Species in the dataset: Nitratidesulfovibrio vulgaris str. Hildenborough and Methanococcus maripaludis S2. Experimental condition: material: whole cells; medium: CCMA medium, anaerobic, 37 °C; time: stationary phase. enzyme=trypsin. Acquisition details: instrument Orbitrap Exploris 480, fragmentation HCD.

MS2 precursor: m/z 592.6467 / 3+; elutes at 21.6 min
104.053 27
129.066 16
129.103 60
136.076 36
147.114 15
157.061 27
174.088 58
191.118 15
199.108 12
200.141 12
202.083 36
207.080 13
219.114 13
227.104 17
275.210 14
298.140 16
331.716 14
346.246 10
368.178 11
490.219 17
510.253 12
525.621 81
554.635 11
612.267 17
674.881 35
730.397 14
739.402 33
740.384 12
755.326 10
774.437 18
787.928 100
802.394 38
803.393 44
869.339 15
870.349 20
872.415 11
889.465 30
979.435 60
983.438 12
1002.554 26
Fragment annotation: 147.114 is y1, 275.210 is y2, 346.246 is y3, 774.437 is y7, 889.465 is y8, 1002.554 is y9, 674.881 is y12^2, 739.402 is y13^2, 787.928 is y14^2, 525.621 is y14^3, 554.635 is y15^3, 202.083 is b2, 129.103 is y1-H2O, 730.397 is y13-H2O^2, 174.088 is a2, 298.140 is PEA internal
Best hit: NSPEAFKLDADEIAKK
Confidence: 0.99
Formula: C78H126N20O27
Monoisotopic mass: 1774.9101 Da
Mass error: +4.6 ppm
Explained intensity: 54%
Cleavages seen: 10 of 15
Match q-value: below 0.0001
Source protein: 5-amino-6-(D-ribitylamino)uracil--L-tyrosine 4-hydroxyphenyl transferase 2 (cofH2, Q6M160)
Taxon: Methanococcus maripaludis
Precursor neutral mass: 1774.918 Da